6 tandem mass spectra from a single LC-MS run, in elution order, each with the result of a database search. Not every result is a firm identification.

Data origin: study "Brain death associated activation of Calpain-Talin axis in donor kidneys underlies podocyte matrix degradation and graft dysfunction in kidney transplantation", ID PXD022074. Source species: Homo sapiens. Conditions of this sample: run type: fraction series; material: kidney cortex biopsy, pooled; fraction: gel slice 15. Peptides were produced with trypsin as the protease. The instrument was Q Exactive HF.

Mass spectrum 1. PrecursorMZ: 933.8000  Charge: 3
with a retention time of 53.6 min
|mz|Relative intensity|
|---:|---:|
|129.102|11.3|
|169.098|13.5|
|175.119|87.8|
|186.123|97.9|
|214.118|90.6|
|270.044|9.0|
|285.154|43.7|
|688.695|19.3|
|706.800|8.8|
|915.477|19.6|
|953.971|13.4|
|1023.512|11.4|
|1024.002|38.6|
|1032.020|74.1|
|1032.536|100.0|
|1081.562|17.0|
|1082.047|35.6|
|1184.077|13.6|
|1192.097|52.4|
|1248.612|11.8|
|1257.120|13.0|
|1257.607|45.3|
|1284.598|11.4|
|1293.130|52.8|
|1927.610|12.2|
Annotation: y1+ 175.119 | a2+ 186.123 | b2+ 214.118 | b3+ 285.154 | y17-NH3++ 1023.512 | y17++ 1032.020 | y18++ 1081.562 | y21-NH3++ 1248.612 | y21++ 1257.120
Shortlist: {"NVAMGYVPC[+57.0215]EYSRPGTMLLVEVRR with an M+2 precursor": "60%", "something else": "40%"}
Precursor neutral mass: 2798.378 Da (M+2 peak)

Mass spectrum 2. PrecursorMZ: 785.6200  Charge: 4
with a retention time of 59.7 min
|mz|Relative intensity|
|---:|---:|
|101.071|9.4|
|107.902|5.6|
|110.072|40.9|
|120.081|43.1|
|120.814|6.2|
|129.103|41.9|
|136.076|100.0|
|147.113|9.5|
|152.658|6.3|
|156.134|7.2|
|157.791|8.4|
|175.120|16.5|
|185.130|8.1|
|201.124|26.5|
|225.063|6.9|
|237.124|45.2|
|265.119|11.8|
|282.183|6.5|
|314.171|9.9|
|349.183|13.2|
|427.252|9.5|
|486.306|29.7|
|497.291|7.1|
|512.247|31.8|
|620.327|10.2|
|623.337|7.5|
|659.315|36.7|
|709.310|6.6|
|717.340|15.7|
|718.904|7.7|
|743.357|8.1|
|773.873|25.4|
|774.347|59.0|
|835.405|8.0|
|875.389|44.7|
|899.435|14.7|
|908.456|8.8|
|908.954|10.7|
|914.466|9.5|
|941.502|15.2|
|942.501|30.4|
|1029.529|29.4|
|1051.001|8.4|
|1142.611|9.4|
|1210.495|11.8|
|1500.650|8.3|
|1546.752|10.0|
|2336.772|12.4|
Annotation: Imm-Q 101.071 | Imm-H 110.072 | Imm-F 120.081 | Imm-Y 136.076 | y1+ 175.120 | int(IS) 201.124 | int(YT-CO) 237.124 | int(YT) 265.119 | int(LPA) 282.183 | y3+ 349.183 | y4+ 512.247 | b5+ 620.327 | y5+ 659.315 | b13++ 717.340 | b14++ 773.873 | y6+ 774.347 | b7+ 835.405 | y7+ 875.389 | b17-H2O++ 899.435 | b17++ 908.456 | b17++ isotope 908.954 | b20++ 1051.001 | y10+ 1210.495 | b14+ 1546.752
Shortlist: {"KC[+57.0215]AFISQASATMHLPATIGDYTDFYSSR with an M+1 precursor": "90%"}
Bonds covered: 13 of 27
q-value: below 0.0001
Protein's organism: Homo sapiens
Precursor neutral mass: 3138.451 Da (M+1 peak)

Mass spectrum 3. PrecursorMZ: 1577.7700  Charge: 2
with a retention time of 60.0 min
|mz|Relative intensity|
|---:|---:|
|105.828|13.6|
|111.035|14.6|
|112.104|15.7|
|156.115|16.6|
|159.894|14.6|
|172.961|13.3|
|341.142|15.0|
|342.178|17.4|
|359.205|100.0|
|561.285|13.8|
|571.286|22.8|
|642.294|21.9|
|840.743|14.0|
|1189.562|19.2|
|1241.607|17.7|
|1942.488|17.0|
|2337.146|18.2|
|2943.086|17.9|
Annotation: y3-NH3+ 342.178 | y3+ 359.205 | y5+ 571.286 | y11+ 1241.607
Shortlist: {"TTASMVSVLPQDPTQPC[+57.0215]VHFLTATPDPSR with an M+1 precursor": "45%", "TTASMVSVLPQ[+0.9840]DPTQPC[+57.0215]VHFLTATPDPSR": "10%", "TTASMVSVLPQDPTQ[+0.9840]PC[+57.0215]VHFLTATPDPSR": "5%", "something else": "40%"}
Precursor neutral mass: 3153.525 Da (M+1 peak)

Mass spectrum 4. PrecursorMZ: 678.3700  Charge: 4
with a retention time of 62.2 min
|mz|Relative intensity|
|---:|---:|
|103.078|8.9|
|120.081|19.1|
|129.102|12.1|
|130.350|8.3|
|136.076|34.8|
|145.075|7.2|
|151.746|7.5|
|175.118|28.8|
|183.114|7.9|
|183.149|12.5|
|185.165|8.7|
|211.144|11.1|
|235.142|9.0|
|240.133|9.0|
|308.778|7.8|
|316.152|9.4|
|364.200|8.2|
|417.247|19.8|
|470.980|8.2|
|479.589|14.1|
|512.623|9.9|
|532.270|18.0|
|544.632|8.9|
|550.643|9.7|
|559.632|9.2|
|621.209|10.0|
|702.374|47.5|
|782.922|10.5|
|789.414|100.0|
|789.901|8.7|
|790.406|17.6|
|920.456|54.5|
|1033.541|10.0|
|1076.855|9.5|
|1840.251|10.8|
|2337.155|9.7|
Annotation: Imm-Y 136.076 | y1+ 175.118 | a2+ 183.149 | b2+ 211.144 | int(PAA) 240.133 | y3+ 417.247 | y4+ 532.270 | b16+++ 559.632 | y6+ 702.374 | y7+ 789.414 | y8+ 920.456 | y9+ 1033.541
Shortlist: {"IPAANILGHENKGVYVLMSGLDLER with an M+1 precursor": "80%", "IPAAN[+0.9840]ILGHENKGVYVLMSGLDLER": "5%", "something else": "15%"}
Protein's organism: Homo sapiens
Precursor neutral mass: 2709.451 Da (M+1 peak)

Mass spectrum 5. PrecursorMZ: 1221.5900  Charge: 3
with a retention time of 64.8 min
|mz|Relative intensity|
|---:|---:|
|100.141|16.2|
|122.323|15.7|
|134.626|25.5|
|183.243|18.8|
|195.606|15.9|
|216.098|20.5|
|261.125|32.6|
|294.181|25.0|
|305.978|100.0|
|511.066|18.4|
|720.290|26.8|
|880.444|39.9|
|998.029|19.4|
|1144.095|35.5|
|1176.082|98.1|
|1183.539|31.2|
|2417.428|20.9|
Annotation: b2+ 216.098 | int(PPV) 294.181 | b6+ 720.290 | y8+ 880.444 | y21-CH4SO++ 1144.095 | y21++ 1176.082
Shortlist: {"SQEDPYLSIYDPPVPDFTIM[+15.9949]KTEVPGSVTEYK with an M+1 precursor": "55%", "something else": "45%"}
Precursor neutral mass: 3661.748 Da (M+1 peak)

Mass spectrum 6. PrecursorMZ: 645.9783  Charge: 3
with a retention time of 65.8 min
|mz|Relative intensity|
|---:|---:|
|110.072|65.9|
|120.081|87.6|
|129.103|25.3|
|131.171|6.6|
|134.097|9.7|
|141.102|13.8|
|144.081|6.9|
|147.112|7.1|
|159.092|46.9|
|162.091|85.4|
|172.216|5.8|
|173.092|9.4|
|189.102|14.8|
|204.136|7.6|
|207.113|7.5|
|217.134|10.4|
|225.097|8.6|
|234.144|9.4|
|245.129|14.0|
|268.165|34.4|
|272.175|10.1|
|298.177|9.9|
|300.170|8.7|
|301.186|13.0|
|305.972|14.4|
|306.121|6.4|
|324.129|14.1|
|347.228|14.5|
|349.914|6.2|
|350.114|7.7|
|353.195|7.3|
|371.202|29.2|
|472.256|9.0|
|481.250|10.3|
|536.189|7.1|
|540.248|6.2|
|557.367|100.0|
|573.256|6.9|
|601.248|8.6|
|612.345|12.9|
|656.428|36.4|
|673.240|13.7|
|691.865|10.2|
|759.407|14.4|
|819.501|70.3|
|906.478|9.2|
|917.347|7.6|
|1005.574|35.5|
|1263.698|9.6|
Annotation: Imm-H 110.072 | Imm-F 120.081 | y1-H2O+ 129.103 | y1+ 147.112 | a1+ 162.091 | int(PF-CO) 217.134 | int(HS) 225.097 | y2+ 234.144 | int(PF) 245.129 | int(ADH) 324.129 | b2+ 350.114 | y3-H2O+ 353.195 | y3+ 371.202 | y4-H2O+ 481.250 | y5+ 612.345 | b5+ 673.240 | y11-H2O++ 691.865 | y6+ 759.407 | y7+ 906.478 | b7+ 917.347 | y10+ 1263.698
Shortlist: {"[+42.0106]-FC[+57.0215]ADHPFLFFIQHSK": "85%", "something else": "15%"}
Precursor mass error: -0.4 ppm
Bonds covered: 9 of 14
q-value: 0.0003
Protein's organism: Homo sapiens
Precursor neutral mass: 1934.913 Da